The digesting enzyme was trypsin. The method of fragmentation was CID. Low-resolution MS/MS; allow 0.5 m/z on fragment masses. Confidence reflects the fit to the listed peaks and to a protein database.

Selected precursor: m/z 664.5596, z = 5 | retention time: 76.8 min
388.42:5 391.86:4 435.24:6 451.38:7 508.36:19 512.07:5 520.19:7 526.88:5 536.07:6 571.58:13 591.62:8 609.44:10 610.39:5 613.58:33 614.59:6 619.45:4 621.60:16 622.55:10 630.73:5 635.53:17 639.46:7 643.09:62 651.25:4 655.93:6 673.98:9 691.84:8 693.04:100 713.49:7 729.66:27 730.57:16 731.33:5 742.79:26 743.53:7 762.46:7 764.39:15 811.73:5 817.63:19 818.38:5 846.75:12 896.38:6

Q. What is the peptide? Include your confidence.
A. (+304.21)-TTQFSC(+57.02)TLGEK(+304.21)FEETTADGRK(+304.21) (prob. 99%)

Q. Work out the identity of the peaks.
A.
451.38	y1
729.66	y10++
673.98	y12+++
693.04	y13+++
817.63	y16+++
846.75	y17+++
635.53	b3
762.46	y4-NH3
764.39	b4-H2O or y15+++

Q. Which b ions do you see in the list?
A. b3.

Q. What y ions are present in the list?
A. y1, y10, y12, y13, y16 and y17.

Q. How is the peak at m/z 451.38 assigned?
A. Peak at m/z 451.38, assigned y1: the last residue (K), charge 1+.